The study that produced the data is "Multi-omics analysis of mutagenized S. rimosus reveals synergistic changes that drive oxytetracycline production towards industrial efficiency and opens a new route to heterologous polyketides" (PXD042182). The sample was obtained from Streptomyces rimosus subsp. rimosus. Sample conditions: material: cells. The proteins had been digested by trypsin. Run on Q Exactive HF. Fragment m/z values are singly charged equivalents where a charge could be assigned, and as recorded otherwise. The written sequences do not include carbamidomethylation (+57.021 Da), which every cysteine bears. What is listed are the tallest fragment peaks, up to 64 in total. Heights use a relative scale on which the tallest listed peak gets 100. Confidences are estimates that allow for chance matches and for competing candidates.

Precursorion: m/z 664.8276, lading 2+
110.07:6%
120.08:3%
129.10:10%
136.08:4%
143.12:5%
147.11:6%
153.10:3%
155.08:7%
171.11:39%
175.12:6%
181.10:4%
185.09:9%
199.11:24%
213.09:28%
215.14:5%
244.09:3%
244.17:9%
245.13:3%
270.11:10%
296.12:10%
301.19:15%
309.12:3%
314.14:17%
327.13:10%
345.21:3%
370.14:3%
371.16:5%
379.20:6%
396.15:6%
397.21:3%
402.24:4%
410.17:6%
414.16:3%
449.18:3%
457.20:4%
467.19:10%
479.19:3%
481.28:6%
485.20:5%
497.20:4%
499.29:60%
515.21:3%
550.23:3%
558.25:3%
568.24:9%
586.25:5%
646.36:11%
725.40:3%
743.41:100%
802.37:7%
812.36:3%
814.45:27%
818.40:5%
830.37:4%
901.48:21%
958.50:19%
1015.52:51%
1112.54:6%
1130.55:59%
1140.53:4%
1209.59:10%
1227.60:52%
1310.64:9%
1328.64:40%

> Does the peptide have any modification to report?
Modifications to report: none.

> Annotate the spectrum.
743.41	y_7
499.29	y_5
1130.55	y_12
1227.60	y_13
1015.52	y_11
1328.64	precursor
171.11	a_2
213.09	internal-PD
814.45	y_8
199.11	b_2
901.48	y_9
958.50	y_10
314.14	b_3
301.19	y_3
646.36	y_6
270.11	internal-PDG
129.10	y_1-H2O
296.12	b_3-H2O
1209.59	y_13-H2O
327.13	internal-PDGG
244.17	y_2
185.09	internal-PD-CO
568.24	b_7-H2O
802.37	a_9
155.08	internal-GP
147.11	y_1
1112.54	y_12-H2O
481.28	y_5-H2O
410.17	b_5-H2O
485.20	internal-PDGGSA
371.16	b_4
586.25	b_7
402.24	y_4
181.10	b_2-H2O
830.37	b_9
497.20	b_6-H2O
515.21	b_6
414.16	internal-PDGGS
725.40	y_7-H2O
120.08	immonium F
558.25	a_7
245.13	internal-PF
812.36	b_9-H2O

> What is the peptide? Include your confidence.
TPDGGSAPFPTGPK
Reliability: 99%
Other possibilities: n/a

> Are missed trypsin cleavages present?
No missed cleavages.

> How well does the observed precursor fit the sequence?
Using the theoretical m/z of 664.8277, one obtains an error of -0.1 ppm.